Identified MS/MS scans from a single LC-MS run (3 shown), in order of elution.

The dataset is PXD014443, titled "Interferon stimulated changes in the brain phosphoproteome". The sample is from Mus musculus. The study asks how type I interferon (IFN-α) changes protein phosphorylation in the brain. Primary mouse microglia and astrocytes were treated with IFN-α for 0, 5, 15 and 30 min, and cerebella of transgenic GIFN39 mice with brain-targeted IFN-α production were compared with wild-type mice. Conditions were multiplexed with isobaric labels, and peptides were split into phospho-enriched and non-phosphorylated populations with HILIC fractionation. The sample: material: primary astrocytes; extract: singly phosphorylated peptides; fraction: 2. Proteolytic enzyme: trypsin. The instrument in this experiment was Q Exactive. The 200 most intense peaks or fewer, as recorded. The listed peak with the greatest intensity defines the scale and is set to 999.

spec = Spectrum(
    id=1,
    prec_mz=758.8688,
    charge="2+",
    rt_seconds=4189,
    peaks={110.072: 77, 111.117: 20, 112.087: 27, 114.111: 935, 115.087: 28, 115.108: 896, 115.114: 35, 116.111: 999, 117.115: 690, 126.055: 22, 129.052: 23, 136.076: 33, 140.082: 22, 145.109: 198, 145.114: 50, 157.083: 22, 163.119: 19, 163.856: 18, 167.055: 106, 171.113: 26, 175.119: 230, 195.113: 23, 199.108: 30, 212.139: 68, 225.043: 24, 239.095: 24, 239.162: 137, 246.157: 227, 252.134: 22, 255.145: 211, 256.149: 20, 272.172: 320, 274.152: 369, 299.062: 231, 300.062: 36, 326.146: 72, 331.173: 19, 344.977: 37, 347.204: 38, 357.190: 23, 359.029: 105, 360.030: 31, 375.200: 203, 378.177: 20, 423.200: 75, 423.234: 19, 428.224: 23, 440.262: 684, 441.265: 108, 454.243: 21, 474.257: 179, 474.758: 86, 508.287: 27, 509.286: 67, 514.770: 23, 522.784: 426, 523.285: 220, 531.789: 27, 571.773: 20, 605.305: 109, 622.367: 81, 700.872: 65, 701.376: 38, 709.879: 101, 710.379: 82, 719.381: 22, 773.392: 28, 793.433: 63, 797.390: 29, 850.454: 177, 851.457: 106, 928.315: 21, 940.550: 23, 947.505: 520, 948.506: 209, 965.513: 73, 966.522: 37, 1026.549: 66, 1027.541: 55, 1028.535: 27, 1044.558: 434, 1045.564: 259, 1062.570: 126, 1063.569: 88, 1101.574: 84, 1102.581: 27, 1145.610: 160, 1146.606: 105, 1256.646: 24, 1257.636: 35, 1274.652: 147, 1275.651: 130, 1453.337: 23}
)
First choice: [iTRAQ4plex]-ETPPGGNLS[Phospho]PAPR
Match confidence: confident, 99%
PTMs: an iTRAQ 4-plex tag on the N-terminus and phosphorylation on S9 | Calculated mass: 1515.7205 Da | Precursor error: +1.7 ppm | Share of listed intensity explained: 80% | Bonds covered: 6 of 12
Peak assignments: y1 +R (175.12) | y2 +P (272.17) | y4 +PA (440.26) | y11++ (571.77) | b1 +[iTRAQ4plex]-E (274.15) | b2 +T (375.20) | b7 (797.39) | y2-NH3 (255.15) | y4-NH3 (423.23) | y5-H3PO4 (509.29) | y6-H3PO4 (622.37) | y8-H3PO4 (793.43) | y9-H3PO4 (850.45) | y10-H3PO4 (947.51) | y10-H3PO4++ (474.26) | y11-H3PO4 (1044.56) | y11-H3PO4++ (522.78) | y12-H3PO4 (1145.61) | b2-H2O (357.19) | b3-H2O (454.24) | a1 (246.16) | a2 (347.20) | precursor-H3PO4++ (709.88) | internal TP-CO (171.11) | internal PP (195.11) | internal TP (199.11) | internal PPG (252.13) | internal PGGN (326.15) | internal PPGGN (423.20) | imm. R-NH3 (112.09) | intact tag (145.11) | reporter (114.11) | reporter (115.11) | reporter (115.11) | reporter (116.11) | reporter (117.12) | y2-NH3 iso1 (256.15) | y4 iso1 (441.27) | y10-H3PO4++ iso1 (474.76) | y11-H3PO4++ iso1 (523.29) | precursor-H3PO4++ iso1 (710.38) | y9-H3PO4 iso1 (851.46) | y10-H3PO4 iso1 (948.51) | y11-H3PO4 iso1 (1045.56) | y12-H3PO4 iso1 (1146.61)

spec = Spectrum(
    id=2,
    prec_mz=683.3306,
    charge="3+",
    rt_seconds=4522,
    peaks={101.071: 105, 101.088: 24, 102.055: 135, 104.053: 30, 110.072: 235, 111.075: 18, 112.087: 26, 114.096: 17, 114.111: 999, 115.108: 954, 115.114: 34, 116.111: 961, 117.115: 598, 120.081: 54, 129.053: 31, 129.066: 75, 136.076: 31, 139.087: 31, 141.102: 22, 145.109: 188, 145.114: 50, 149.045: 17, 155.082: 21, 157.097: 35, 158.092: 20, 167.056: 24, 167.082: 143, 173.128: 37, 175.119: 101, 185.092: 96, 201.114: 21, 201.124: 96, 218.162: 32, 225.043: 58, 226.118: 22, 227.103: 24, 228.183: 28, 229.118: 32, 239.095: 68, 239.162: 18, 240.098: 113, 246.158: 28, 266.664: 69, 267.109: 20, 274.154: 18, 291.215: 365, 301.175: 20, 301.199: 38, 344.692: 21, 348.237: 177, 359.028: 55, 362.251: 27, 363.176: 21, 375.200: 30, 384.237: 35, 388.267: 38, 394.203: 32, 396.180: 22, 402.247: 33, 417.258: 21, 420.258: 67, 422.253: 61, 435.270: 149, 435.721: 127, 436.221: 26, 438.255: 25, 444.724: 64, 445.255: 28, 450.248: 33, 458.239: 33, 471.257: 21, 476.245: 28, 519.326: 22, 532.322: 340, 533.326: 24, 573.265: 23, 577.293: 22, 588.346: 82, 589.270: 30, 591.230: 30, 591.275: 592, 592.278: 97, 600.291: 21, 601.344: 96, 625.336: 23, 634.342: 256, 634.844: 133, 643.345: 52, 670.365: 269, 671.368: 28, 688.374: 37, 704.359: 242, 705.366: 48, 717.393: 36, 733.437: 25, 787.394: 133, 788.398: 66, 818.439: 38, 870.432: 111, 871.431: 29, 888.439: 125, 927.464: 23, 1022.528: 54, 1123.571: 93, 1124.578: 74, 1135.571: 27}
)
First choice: [iTRAQ4plex]-TETDITTVEQSS[Phospho]PSGK[iTRAQ4plex]
Match confidence: fairly confident, 95%
PTMs: an iTRAQ 4-plex tag on the N-terminus, phosphorylation on S12 and an iTRAQ 4-plex tag on K16 | Calculated mass: 2046.9602 Da | Precursor error: +4.8 ppm | Share of listed intensity explained: 64% | Bonds covered: 9 of 15
Peak assignments: y1 +K[iTRAQ4plex] (291.22) | y2 +G (348.24) | y3 +S (435.27) | y4 +P (532.32) | y4++ (266.66) | b1 +[iTRAQ4plex]-T (246.16) | b2 +E (375.20) | b3 +T (476.25) | b4 +D (591.28) | b5 +I (704.36) | y3-H2O (417.26) | y5-H3PO4 (601.34) | y5-H3PO4++ (301.18) | y6-H3PO4 (688.37) | y6-H3PO4++ (344.69) | b3-H2O (458.24) | b4-H2O (573.27) | b6-H2O (787.39) | b7-H2O (888.44) | a1 (218.16) | imm. Q (101.07) | imm. E (102.06) | intact tag (145.11) | reporter (114.11) | reporter (115.11) | reporter (115.11) | reporter (116.11) | reporter (117.12) | y4 iso1 (533.33) | b4 iso1 (592.28) | b5 iso1 (705.37) | b6-H2O iso1 (788.40)

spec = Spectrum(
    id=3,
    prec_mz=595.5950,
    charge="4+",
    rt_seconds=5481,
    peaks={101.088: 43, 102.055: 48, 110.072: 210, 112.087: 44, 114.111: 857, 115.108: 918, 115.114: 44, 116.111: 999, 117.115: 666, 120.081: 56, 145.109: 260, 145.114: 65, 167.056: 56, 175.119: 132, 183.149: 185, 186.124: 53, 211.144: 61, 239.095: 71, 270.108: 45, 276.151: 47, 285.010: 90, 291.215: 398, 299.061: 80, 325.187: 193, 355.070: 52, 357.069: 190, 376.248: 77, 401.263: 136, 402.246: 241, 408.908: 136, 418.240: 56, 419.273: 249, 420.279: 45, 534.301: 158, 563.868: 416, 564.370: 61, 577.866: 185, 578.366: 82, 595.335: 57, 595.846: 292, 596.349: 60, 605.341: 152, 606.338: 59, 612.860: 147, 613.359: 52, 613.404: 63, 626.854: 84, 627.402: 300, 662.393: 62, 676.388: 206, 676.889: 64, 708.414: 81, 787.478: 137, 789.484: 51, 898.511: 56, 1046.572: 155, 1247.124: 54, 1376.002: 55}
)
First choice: [iTRAQ4plex]-K[iTRAQ4plex]ES[Phospho]K[iTRAQ4plex]GPIVPLNVADQK[iTRAQ4plex]
Match confidence: fairly confident, 90%
PTMs: an iTRAQ 4-plex tag on the N-terminus, an iTRAQ 4-plex tag on K1, phosphorylation on S3, an iTRAQ 4-plex tag on K4 and an iTRAQ 4-plex tag on K16 | Calculated mass: 2378.3422 Da | Precursor error: +3.7 ppm | Share of listed intensity explained: 65% | Bonds covered: 6 of 15
Peak assignments: y1 +K[iTRAQ4plex] (291.22) | y2 +Q (419.27) | y3 +D (534.30) | y4 +A (605.34) | b7++ (626.85) | b7+++ (418.24) | b8++ +V (676.39) | y2-H2O (401.26) | y2-NH3 (402.25) | b7-H3PO4++ (577.87) | b8-H3PO4++ (627.40) | b11-H3PO4++ (789.48) | internal PLN (325.19) | imm. E (102.06) | intact tag (145.11) | reporter (114.11) | reporter (115.11) | reporter (115.11) | reporter (116.11) | reporter (117.12) | y2 iso1 (420.28) | b7-H3PO4++ iso1 (578.37) | b8++ iso1 (676.89)